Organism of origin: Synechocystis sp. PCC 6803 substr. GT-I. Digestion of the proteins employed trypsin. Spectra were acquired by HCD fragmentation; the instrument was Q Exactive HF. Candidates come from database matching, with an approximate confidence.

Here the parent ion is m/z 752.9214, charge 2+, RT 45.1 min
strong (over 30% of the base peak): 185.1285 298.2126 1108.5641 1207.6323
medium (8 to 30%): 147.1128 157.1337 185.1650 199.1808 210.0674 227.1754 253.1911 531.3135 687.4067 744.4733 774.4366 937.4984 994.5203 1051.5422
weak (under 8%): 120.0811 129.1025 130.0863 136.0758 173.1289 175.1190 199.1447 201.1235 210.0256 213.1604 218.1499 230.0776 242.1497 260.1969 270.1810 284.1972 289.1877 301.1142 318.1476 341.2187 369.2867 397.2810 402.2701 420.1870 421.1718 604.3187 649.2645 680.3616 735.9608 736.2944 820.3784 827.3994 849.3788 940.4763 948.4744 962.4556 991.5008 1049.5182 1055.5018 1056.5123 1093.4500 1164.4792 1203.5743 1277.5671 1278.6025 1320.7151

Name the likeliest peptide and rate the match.
IAIVGGGYSGVELAAK [0.99]

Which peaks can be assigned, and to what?
129.1025 y1-H2O, 130.0863 y1-NH3, 136.0758 Imm-Y, 147.1128 y1, 157.1337 a2, 185.1285 b2, 185.1650 int IV-CO, 201.1235 y2-NH3, 213.1604 int IV, 218.1499 y2, 270.1810 int IVG, 284.1972 int AIV, 289.1877 y3, 298.2126 b3, 341.2187 int AIVG, 369.2867 a4, 397.2810 b4, 402.2701 y4, 531.3135 y5, 604.3187 y13^2, 687.4067 y7, 774.4366 y8, 937.4984 y9, 994.5203 y10, 1051.5422 y11, 1108.5641 y12, 1207.6323 y13, 1320.7151 y14

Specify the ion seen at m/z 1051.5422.
Peak m/z 1051.5422 -> y11: the last 11 residues (GGYSGVELAAK), charge 1+.

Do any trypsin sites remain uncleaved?
None were missed.